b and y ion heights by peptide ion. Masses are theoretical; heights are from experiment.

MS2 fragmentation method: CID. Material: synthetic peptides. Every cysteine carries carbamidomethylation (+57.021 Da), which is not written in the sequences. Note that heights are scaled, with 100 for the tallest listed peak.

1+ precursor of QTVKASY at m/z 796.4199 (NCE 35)
230.114 6 b2
269.113 3 y2
329.182 11 b3
340.150 3 y3
457.277 35 b4
468.245 50 y4
528.314 72 b5
567.314 33 y5
615.346 100 b6
668.361 5 y6

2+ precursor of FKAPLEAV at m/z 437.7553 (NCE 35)
189.123 33 y2
276.171 63 b2
318.166 5 y3
343.697 5 b6++
347.208 10 b3
364.221 2 y7++
379.216 92 b7++
431.250 1 y4
528.303 16 y5
557.345 13 b5
599.340 100 y6
686.387 62 b6
727.435 4 y7
757.424 86 b7

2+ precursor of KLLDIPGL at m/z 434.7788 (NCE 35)
132.102 1 y1
189.123 2 y2
242.186 2 b2
286.176 100 y3
340.721 7 b6++
355.270 11 b3
369.231 3 b7++
399.260 11 y4
470.297 11 b4
514.287 6 y5
583.381 95 b5
627.371 4 y6
680.434 2 b6
737.456 9 b7

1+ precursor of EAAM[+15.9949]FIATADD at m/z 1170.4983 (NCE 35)
566.228 6 b5
605.278 4 y6
679.312 57 b6
750.349 49 b7
752.346 13 y7
851.397 34 b8
899.382 8 y8
922.434 100 b9
970.419 9 y9
1037.461 56 b10
1041.456 3 y10

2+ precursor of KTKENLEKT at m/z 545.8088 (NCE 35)
230.150 6 b2
248.160 6 y2
358.245 1 b3
377.203 1 y3
422.232 1 b7++
431.237 5 y7++
481.761 11 y8++
486.280 100 b8++
487.287 37 b4
490.287 2 y4
601.330 1 b5
604.330 3 y5
714.414 5 b6
733.373 5 y6
843.457 39 b7
861.468 6 y7
962.515 14 y8
971.552 2 b8

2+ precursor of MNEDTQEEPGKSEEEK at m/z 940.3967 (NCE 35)
276.155 2 y2
375.133 2 b3
405.198 2 y3
490.160 4 b4
516.746 1 y9++
534.241 2 y4
591.208 2 b5
621.273 17 y5
695.820 10 y12++
719.266 3 b6
749.368 3 y6
753.334 11 y13++
802.823 1 b14++
806.389 4 y7
817.855 9 y14++
848.309 8 b7
867.344 7 b15++
874.876 10 y15++
903.442 100 y8
977.352 18 b8
1032.484 18 y9
1161.527 14 y10
1259.521 3 b11
1289.586 4 y11
1346.553 2 b12
1390.633 14 y12
1475.595 5 b13
1505.660 3 y13
1604.638 8 b14
1634.703 1 y14
1733.681 3 b15

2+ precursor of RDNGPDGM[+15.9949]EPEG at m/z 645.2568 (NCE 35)
205.082 4 y2
272.135 8 b2
302.135 91 y3
386.178 4 b3
431.177 14 y4
443.200 5 b4
494.693 3 b9++
540.253 1 b5
543.219 18 b10++
578.213 6 y5
607.741 100 b11++
635.234 14 y6
655.279 13 b6
712.301 3 b7
750.261 2 y7
847.314 12 y8
859.336 17 b8
904.335 17 y9
988.379 77 b9
1018.378 2 y10

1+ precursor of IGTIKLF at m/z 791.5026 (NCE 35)
272.160 3 b3
385.245 10 b4
407.265 12 y3
513.340 20 b5
520.349 2 y4
621.397 2 y5
626.424 100 b6
678.419 2 y6

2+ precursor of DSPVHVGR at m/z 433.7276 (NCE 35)
175.119 5 y1
203.066 2 b2
232.140 6 y2
234.638 9 y4++
284.172 3 y5++
300.119 1 b3
331.209 10 y3
332.698 100 y6++
376.214 44 y7++
399.187 3 b4
468.268 26 y4
536.246 4 b5
567.336 6 y5
635.315 3 b6
664.389 11 y6

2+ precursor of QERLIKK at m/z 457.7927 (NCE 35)
147.113 26 y1
251.192 1 y4++
258.108 5 b2
275.208 9 y2
320.692 3 b5++
329.242 5 y5++
384.740 29 b6++
388.292 6 y3
393.763 31 y6++
414.210 16 b3
501.376 5 y4
527.294 8 b4
640.378 34 b5
657.477 8 y5
768.473 100 b6
786.520 17 y6

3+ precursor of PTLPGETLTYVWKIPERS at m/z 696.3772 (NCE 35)
312.192 3 b3
488.246 12 y4
595.309 2 b6
601.330 9 y5
639.846 2 y10++
729.425 5 y6
746.912 5 y12++
800.443 3 b14++
811.433 3 y13++
839.944 9 y14++
888.470 100 y15++
915.505 6 y7
945.012 43 y16++
995.536 12 y17++